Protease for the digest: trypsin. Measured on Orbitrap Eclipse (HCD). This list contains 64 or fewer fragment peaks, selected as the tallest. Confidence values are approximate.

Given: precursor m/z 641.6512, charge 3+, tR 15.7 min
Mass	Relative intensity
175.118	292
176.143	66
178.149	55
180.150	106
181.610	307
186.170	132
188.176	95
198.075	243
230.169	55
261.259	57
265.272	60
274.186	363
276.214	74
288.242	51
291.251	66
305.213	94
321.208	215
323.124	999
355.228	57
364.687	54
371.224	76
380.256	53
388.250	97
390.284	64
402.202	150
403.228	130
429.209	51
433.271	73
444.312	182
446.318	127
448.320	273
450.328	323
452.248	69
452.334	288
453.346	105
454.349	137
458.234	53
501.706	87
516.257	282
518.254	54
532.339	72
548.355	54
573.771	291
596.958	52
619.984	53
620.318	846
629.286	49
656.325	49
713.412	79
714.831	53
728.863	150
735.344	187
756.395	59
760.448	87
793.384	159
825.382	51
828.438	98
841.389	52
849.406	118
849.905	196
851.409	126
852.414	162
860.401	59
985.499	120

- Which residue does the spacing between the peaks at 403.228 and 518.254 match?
  The distance between the peaks is 115.026, which fits the residue mass of aspartate (D), 115.027.

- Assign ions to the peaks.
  [(620.318, "precursor-64^3"), (274.186, "y(2)"), (175.118, "y(1)"), (573.771, "y(9)^2"), (516.257, "y(8)^2"), (402.202, "y(6)^2"), (403.228, "y(3)"), (828.438, "b(5)-64"), (305.213, "whole tag"), (713.412, "b(4)-64"), (452.248, "b(1)"), (518.254, "y(4)"), (825.382, "b(11)^2"), (629.286, "y(5)-18")]

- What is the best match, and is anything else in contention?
  [TMTpro]-M[Oxidation]PLDDLDREDEVR (99%)

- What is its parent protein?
  Nuclear pore complex protein Nup107 (NUP107, P57740), residues 333 to 345.